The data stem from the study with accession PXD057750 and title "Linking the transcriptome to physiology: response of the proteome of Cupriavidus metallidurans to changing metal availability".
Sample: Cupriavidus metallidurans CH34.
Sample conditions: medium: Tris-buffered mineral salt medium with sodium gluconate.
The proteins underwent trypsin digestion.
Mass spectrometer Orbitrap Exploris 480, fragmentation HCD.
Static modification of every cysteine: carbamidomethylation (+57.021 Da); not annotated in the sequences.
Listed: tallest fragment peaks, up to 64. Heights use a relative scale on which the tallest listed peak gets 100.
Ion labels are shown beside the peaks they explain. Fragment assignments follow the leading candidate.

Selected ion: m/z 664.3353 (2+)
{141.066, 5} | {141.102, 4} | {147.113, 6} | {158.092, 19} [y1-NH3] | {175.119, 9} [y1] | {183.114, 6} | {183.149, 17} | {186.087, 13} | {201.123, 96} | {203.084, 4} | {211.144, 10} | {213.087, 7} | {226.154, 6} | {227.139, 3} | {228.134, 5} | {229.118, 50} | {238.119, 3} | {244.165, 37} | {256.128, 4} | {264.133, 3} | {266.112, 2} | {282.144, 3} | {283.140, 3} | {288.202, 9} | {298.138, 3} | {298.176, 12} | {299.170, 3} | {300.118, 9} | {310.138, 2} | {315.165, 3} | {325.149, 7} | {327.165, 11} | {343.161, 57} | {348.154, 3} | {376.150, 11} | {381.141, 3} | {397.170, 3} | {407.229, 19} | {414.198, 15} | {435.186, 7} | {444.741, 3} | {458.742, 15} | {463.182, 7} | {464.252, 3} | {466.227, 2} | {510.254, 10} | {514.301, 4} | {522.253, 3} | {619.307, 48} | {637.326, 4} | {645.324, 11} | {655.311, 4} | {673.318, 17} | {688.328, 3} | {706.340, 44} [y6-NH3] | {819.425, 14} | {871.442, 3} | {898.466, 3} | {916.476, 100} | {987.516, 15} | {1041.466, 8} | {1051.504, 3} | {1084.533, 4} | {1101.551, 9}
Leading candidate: FGVAETNISAYR (0.60)